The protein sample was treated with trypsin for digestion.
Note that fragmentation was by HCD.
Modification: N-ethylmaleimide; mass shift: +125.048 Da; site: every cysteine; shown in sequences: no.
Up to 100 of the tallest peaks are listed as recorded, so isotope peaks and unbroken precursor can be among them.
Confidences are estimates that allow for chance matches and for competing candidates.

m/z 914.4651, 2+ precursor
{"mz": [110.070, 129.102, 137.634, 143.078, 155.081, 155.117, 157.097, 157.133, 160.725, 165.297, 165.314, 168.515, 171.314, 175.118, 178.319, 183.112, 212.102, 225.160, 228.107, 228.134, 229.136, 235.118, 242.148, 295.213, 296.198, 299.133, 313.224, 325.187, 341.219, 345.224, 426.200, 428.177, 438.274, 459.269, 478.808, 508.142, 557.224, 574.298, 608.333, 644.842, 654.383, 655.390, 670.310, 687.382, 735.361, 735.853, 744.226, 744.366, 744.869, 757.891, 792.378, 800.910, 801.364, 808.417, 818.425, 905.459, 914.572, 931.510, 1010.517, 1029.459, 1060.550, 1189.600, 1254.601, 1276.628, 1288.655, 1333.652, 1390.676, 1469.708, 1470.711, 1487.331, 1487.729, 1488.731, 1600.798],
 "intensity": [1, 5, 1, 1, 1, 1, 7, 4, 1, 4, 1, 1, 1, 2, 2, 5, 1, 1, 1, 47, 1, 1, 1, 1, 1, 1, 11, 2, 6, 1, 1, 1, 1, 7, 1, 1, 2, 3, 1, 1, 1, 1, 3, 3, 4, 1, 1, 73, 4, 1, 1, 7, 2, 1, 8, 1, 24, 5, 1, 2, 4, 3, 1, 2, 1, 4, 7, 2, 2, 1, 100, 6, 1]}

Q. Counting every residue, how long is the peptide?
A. 18 amino acid residues.

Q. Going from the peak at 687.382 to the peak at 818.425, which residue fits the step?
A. The peaks are 131.043 apart, matching methionine (M) with residue mass 131.040.

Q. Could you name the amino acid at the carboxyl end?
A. Arginine (R)

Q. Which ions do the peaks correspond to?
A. 129.102 [a2]; 155.081 [PG internal]; 157.097 [b2]; 175.118 [y1]; 212.102 [PGG internal]; 228.134 [b3]; 229.136 [b3 iso1]; 313.224 [a4]; 325.187 [IPGG internal]; 341.219 [b4]; 345.224 [y3]; 428.177 [PGGSE internal]; 438.274 [b5]; 459.269 [y4]; 557.224 [PGGSEE internal]; 574.298 [y5]; 687.382 [y6]; 735.361 [y14-H2O++]; 735.853 [y14-NH3++]; 744.366 [y14++]; 744.869 [y14++ iso1]; 800.910 [y15++]; 818.425 [y7]; 905.459 [precursor-H2O++]; 931.510 [y8]; 1010.517 [b11]; 1060.550 [y9]; 1189.600 [y10]; 1276.628 [y11]; 1333.652 [y12]; 1390.676 [y13]; 1469.708 [y14-H2O]; 1470.711 [y14-H2O iso1]; 1487.729 [y14]; 1488.731 [y14 iso1]; 1600.798 [y15]

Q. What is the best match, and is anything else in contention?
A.
- GVAIPGGSEEIMLDNGIR: 0.99

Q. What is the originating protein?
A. Putative acyl-CoA dehydrogenase (FGENESH: predicted gene_3.214, A0A0K3CB97, Rhodotorula toruloides), residues 404 to 421.

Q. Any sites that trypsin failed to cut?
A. No, none.

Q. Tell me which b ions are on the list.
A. b2, b3, b4, b5 and b11.

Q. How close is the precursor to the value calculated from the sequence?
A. Since the calculated m/z is 914.4671, the error works out to -2.2 ppm.